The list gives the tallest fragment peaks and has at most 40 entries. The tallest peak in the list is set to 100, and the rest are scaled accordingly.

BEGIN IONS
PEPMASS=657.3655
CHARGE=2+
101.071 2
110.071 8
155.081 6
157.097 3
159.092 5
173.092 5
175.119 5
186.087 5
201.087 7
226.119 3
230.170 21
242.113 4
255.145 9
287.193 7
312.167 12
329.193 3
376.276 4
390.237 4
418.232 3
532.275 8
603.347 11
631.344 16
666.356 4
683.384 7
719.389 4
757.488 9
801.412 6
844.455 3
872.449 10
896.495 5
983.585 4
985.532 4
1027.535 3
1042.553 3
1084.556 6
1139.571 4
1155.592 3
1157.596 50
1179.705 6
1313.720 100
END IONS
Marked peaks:
precursor	1313.720
intact tag	230.170
b5	631.344
y3-NH3	312.167
a5	603.347
b8	872.449
y2-NH3	255.145
b4	532.275
y7	683.384
b1	287.193
b7	801.412
y10	896.495
y1	175.119
internal P(+15.99)GA	242.113
a2	390.237
b9	985.532
y7-NH3	666.356
y11	1027.535
a8	844.455
b2	418.232
b10	1042.553
y3	329.193
Putative peptide: (+229.16)-GMGGVP(+15.99)GALGPR
Certainty: very strong
Mods: a TMT 6/10/11-plex tag on the N-terminus and oxidation on P6 | Theoretical neutral mass: 1312.7124 Da | Error: +3.0 ppm | Explained intensity: 65% | Source protein: Collagen alpha-1(VIII) chain (COL8A1, P27658) | Residues: 363-374 | Protein's organism: Homo sapiens | Observed mass: 1312.716 Da | Order taken from the database: P6-G7

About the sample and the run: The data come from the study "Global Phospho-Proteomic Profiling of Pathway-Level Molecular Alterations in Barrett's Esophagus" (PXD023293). Species: Homo sapiens. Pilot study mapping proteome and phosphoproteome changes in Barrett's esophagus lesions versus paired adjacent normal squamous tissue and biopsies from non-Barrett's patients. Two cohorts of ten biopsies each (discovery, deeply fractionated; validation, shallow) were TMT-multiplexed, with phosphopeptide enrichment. Conditions of this sample: material: esophageal biopsy; multiplexed: Barrett's esophagus, paired adjacent normal and non-Barrett's control biopsies. Protease: trypsin. Instrument of acquisition: Q Exactive HF-X. Where isotope peaks gave a fragment's charge, it was converted to its singly charged m/z.